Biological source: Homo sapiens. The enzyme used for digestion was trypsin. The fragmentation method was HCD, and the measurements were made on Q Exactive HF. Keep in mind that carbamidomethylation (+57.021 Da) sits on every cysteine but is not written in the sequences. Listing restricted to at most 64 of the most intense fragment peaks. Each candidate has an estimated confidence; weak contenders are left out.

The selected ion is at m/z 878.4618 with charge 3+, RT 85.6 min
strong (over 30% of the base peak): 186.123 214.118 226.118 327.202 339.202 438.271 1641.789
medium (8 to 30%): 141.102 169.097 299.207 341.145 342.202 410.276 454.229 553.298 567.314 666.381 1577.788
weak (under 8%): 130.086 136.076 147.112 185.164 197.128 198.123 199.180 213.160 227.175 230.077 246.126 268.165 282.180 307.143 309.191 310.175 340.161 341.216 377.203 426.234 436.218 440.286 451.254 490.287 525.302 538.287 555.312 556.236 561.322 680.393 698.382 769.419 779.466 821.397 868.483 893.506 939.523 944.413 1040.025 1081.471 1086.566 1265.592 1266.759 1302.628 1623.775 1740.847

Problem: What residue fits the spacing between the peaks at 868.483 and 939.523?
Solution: The two peaks differ by 71.040; this matches alanine (A), residue mass 71.037.

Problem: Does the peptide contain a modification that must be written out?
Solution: Yes, the following: oxidation on M17.

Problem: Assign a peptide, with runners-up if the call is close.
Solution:
1. NVLLDPQLVPGGGASEM[+15.9949]AVAHALTEK - secure, 99%

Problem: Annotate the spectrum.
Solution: y1-NH3 = 130.086, y1 = 147.112, internal-VL-CO = 185.164, a2 = 186.123, internal-VP = 197.128, internal-PQ-CO = 198.123, internal-LL-CO = 199.180, internal-VL = 213.160, b2 = 214.118, internal-PQ = 226.118, internal-LL = 227.175, a3 = 299.207, b3-H2O = 309.191, b3-NH3 = 310.175, b3 = 327.202, internal-PQL = 339.202, internal-PGGGA = 340.161, internal-DPQ = 341.145, internal-QLV = 341.216, internal-LLD = 342.202, y3 = 377.203, y8-NH3++ = 426.234, internal-PQLV = 438.271, b4 = 440.286, internal-LDPQ = 454.229, y4 = 490.287, b5-NH3 = 538.287, b5 = 555.312, y5 = 561.322, y6 = 698.382, y7 = 769.419, y17++ = 821.397, y8 = 868.483, b8 = 893.506, y9 = 939.523, y21++ = 1040.025, y10 = 1086.566, y12 = 1302.628, y17-CH4SO = 1577.788, y17-H2O = 1623.775, y17 = 1641.789, y18 = 1740.847